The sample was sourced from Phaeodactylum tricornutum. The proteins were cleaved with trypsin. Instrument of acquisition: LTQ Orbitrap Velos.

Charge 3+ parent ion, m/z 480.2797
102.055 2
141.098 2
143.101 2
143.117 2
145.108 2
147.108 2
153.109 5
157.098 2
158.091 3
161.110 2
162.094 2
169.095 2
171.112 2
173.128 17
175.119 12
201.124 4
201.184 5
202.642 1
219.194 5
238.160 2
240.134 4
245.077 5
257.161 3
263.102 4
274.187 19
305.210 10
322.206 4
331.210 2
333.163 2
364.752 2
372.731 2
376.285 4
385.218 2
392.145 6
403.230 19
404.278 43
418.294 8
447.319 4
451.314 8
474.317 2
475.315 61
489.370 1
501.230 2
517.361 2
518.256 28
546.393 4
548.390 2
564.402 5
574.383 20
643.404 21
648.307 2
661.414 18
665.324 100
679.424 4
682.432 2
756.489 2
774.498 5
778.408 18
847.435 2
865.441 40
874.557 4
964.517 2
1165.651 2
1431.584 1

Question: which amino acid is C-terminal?
That is arginine (R).

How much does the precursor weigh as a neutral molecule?
1437.817 Da. Working: subtract the proton mass 1.00728 from the m/z, then multiply by 3.

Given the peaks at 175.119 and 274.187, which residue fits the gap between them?
The gap comes to 99.068. The residue that fits is valine (V), residue mass 99.068.

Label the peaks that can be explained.
y1 +R = 175.119, y2 +V = 274.187, y3 +E = 403.230, y4 +D = 518.256, y5 +F = 665.324, y5++ = 333.163, y6 +I = 778.408, y7 +S = 865.441, y8 +V = 964.517, b1 +(+304.21)-V = 404.278, b2 +A = 475.315, b3 +V = 574.383, b4 +S = 661.414, b5 +I = 774.498, b8 +FDE = 1165.651, y1-NH3 = 158.091, y2-NH3 = 257.161, y3-H2O = 385.218, y4-NH3 = 501.230, y5-NH3 = 648.307, y7-H2O = 847.435, b4-H2O = 643.404, b5-H2O = 756.489, a1 = 376.285, a2 = 447.319, a3 = 546.393, internal-AV-CO = 143.117, internal-AV = 171.112, internal-SI-CO = 173.128, internal-SI = 201.124, internal-DE = 245.077, internal-FD = 263.102, internal-FDE = 392.145, E immonium = 102.055, intact tag = 305.210

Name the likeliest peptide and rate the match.
(+304.21)-VAVSIFDEVR
Conf.: firm, 99%
Alternative assignments: none close

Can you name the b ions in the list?
b1, b2, b3, b4, b5 and b8.

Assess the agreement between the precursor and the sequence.
The calculated m/z comes out at 480.2784, for an error of +2.7 ppm.

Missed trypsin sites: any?
The peptide contains none.